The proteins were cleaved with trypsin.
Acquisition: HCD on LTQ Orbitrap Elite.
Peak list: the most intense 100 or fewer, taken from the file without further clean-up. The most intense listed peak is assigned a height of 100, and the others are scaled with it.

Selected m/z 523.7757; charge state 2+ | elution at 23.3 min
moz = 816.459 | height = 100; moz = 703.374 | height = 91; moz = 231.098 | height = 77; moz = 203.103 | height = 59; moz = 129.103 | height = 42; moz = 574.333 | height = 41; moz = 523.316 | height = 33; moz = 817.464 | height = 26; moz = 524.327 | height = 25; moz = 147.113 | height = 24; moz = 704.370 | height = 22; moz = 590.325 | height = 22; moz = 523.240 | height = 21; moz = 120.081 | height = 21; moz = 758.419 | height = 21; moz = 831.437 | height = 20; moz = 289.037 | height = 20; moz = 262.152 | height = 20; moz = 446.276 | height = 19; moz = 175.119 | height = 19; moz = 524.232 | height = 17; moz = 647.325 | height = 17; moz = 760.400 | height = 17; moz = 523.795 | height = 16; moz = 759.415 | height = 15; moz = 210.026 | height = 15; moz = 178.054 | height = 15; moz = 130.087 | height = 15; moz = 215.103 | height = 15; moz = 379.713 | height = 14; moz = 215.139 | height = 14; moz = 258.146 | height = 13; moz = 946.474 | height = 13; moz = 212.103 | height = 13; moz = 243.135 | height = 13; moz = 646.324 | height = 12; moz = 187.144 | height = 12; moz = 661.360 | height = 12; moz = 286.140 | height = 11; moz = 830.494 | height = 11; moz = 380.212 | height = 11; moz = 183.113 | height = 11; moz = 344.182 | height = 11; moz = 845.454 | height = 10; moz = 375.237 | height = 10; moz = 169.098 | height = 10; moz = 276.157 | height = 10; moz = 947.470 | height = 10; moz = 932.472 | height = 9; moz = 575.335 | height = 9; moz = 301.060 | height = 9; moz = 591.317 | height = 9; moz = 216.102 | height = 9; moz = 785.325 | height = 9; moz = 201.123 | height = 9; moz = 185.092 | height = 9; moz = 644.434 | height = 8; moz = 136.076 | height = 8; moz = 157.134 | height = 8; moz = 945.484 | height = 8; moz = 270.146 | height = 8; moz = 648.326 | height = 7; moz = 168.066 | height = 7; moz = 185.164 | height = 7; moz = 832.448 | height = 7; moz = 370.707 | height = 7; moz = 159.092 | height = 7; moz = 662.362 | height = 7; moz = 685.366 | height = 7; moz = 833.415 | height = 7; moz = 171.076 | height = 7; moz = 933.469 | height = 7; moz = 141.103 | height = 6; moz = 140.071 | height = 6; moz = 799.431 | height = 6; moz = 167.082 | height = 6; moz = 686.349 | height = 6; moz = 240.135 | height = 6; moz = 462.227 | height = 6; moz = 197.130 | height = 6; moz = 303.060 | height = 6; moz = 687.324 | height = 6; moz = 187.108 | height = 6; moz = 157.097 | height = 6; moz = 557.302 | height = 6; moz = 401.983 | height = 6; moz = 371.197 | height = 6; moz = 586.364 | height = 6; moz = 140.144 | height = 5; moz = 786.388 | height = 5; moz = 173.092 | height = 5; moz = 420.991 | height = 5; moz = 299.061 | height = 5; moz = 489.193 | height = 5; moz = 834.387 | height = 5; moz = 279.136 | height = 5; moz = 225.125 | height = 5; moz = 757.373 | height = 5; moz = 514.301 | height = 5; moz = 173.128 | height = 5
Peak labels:
ion	m/z
y1	175.119
a2	203.103
b2	231.098
y2	262.152
b3	344.182
y3	375.237
y4	446.276
y5-NH3	557.302
y5	574.333
y5 M+1	575.335
y6-H2O	685.366
y6-NH3	686.349
y6	703.374
y7-NH3	799.431
y7	816.459
y7 M+1	817.464
Suggested sequence: TEIEQALSR (99%)
Mods: none
Molecular formula: C43H75N13O17
Calculated mass: 1045.5404 Da
Bonds covered: 7 of 8
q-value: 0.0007
Neutral mass: 1045.537 Da
Order taken from the database: T1-E2